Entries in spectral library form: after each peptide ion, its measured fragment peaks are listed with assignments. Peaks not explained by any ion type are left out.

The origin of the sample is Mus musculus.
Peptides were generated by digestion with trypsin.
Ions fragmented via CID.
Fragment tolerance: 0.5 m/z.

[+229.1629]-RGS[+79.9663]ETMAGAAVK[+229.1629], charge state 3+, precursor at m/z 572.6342
mz 256.68 intensity 27 [b3-H3PO4++]
mz 321.27 intensity 84 [b4-H3PO4++]
mz 376.23 intensity 462 [y1]
mz 377.36 intensity 68 [y1 isotope]
mz 437.21 intensity 54 [b6-H3PO4++]
mz 472.78 intensity 202 [b7-H3PO4++]
mz 475.29 intensity 564 [y2]
mz 476.28 intensity 107 [y2 isotope]
mz 486.35 intensity 135 [b6++]
mz 501.34 intensity 238 [b8-H3PO4++]
mz 512.80 intensity 246 [b7-H2O++]
mz 521.93 intensity 680 [b7++]
mz 546.21 intensity 508 [y3]
mz 547.31 intensity 113 [y3 isotope]
mz 550.28 intensity 369 [b8++]
mz 566.56 intensity 93 [p-H2O+++]
mz 585.78 intensity 479 [b9++]
mz 612.34 intensity 125 [b10-H2O++]
mz 617.30 intensity 146 [y4]
mz 618.45 intensity 36 [y4 isotope]
mz 621.39 intensity 999 [b10++]
mz 670.85 intensity 531 [b11++]
mz 674.33 intensity 477 [y5]
mz 675.37 intensity 96 [y5 isotope]
mz 745.26 intensity 240 [y6]
mz 746.30 intensity 64 [y6 isotope]
mz 977.46 intensity 24 [y8]
Conf.: 98%